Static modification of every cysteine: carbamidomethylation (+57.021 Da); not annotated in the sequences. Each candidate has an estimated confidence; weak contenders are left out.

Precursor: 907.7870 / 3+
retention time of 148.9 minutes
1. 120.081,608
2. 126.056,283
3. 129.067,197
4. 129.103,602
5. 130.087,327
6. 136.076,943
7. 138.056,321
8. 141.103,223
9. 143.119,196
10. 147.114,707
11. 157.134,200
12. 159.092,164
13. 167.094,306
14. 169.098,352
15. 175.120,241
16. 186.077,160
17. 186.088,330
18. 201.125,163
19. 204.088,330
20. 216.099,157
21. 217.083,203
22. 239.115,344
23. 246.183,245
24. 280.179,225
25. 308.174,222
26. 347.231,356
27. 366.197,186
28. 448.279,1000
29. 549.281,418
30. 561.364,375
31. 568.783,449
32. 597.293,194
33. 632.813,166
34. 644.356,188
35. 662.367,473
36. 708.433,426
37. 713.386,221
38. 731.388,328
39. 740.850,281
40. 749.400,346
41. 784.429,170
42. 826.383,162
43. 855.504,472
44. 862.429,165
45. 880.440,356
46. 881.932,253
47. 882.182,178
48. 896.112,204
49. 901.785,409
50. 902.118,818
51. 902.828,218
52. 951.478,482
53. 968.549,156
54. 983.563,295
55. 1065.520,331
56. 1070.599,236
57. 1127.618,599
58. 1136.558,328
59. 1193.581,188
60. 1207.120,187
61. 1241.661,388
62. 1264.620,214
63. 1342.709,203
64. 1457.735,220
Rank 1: HTGPGVLSMANAGADTNGSQFFITTVK (confident)
PTMs: none
Formula: C118H185N33O39S
Calculated mass: 2720.3228 Da
Explained intensity: 72%
Bonds covered: 22 of 26
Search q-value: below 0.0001
Protein: Peptidyl-prolyl cis-trans isomerase (Q5CCL3)
Location: 92-118
Species: Bombyx mori
Measured neutral mass: 2720.339 Da
Stretches of unproven order: H1-T2, G3-V6
Assignments: immonium F at 120.081; int. AG at 129.067; y1-H2O at 129.103; y1-NH3 at 130.087; y1 at 147.114; int. AN at 186.088; int. LS at 201.125; int. TN at 216.099; int. DT at 217.083; b2 at 239.115; y2 at 246.183; y3 at 347.231; b8-H2O²⁺ at 366.197; y4 at 448.279; b6 at 549.281; y5 at 561.364; b12²⁺ at 568.783; b13²⁺ at 597.293; b14²⁺ at 632.813; b7-H2O at 644.356; b7 at 662.367; y6 at 708.433; b8-H2O at 731.388; b16²⁺ at 740.850; b8 at 749.400; b18²⁺ at 826.383; y7 at 855.504; b9-H2O at 862.429; b9 at 880.440; p-H2O³⁺ at 901.785; p-NH3³⁺ at 902.118; b10 at 951.478; y8 at 983.563; b11 at 1065.520; y9 at 1070.599; y10 at 1127.618; b12 at 1136.558; b13 at 1193.581; y11 at 1241.661; b14 at 1264.620; y12 at 1342.709; y13 at 1457.735

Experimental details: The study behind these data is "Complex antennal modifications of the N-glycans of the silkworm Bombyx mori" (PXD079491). Sample: Bombyx mori. Silkworm proteins, HILIC-enriched and trypsin-digested in solution (or gel bands in-gel digested), run on an Ultimate 3000 nano-HPLC with PepMap precolumn and a Q Exactive HF by LC-MS/MS. Experimental condition: extract: HILIC glycopeptide enrichment, trypsin in-solution digest. The protease here was trypsin. The spectra come from Q Exactive HF, and fragmentation was by HCD.